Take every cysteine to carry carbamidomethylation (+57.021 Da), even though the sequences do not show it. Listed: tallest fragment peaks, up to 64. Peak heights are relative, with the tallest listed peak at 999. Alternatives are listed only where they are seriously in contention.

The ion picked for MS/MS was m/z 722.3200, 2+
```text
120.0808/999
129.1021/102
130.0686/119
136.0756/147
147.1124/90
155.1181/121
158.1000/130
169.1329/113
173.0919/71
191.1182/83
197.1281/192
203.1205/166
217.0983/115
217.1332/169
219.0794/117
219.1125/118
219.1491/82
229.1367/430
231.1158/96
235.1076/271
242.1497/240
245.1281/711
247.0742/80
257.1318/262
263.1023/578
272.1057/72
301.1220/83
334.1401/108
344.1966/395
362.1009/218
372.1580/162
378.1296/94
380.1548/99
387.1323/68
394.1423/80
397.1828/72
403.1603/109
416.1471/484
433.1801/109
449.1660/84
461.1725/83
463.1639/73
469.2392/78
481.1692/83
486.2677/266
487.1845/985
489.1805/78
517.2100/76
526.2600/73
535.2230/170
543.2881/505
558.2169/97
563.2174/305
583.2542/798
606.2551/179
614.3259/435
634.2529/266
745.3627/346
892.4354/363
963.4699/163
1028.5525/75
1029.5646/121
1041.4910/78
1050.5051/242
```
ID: FDMSAFMAGPGNAK
Probability: 90%
Modifications: none | Monoisotopic mass: 1442.6323 Da | Error: -4.7 ppm | Matched intensity: 34% | Bonds covered: 9 of 13 | Taxon: Homo sapiens | Precursor neutral mass: 1442.625 Da | Order not shown by the fragments: F1-D2, P10-A13
Ions assigned:
147.11	y1
486.27	y5
543.29	y6
614.33	y7
745.36	y8
892.44	y9
963.47	y10
1050.51	y11
263.10	b2
394.14	b3
481.17	b4
129.10	y1-H2O
469.24	y5-NH3
526.26	y6-NH3
463.16	b4-H2O
235.11	a2
120.08	Imm-F

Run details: The material is from Homo sapiens. Sample details: material: urine; clinical group: healthy; extract: protein fraction (ultrafiltration retentate, digested); fraction: fraction 3-5; method: LC-MS/MS, Q Exactive. Fragment ions were generated by HCD.